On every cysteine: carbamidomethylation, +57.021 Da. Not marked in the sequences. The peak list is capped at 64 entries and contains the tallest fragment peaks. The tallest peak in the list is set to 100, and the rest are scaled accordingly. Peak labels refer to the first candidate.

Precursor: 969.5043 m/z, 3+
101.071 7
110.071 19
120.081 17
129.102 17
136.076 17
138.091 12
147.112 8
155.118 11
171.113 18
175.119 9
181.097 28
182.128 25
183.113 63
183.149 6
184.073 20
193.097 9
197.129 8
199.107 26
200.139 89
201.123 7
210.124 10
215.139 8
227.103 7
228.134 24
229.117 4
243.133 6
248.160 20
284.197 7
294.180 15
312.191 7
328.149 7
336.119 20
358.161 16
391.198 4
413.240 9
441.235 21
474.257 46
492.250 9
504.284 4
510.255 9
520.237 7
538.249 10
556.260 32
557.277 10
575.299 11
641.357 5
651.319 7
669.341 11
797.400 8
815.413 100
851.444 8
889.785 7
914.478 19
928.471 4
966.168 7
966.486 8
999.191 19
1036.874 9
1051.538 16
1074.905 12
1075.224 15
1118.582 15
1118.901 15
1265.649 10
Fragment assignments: y_1 at 147.11, y_2 at 248.16, y_4 at 474.26, y_5 at 575.30, y_7 at 815.41, y_8 at 914.48, y_9 at 1051.54, b_2 at 228.13, y_1-H2O at 129.10, y_4-NH3 2+ at 229.12, y_7-H2O at 797.40, b_2-H2O at 210.12, a_1 at 101.07, a_2 at 200.14, internal PTL-H2O at 294.18, internal PTL at 312.19, internal TPE at 328.15, internal LED at 358.16, internal DLLA at 413.24, internal PTLE at 441.24, internal PTLED at 556.26, internal PTLEDL at 669.34, immonium H at 110.07, immonium F at 120.08
ID: QVPTLEDLLAEADFVTLHVPE(me)TPETK
Confidence: 0.40
Next best: none found

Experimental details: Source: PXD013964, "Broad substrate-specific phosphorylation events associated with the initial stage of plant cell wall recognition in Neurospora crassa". Sample source (organism): Neurospora crassa. Peptides were produced with trypsin as the protease. MS used: Q Exactive.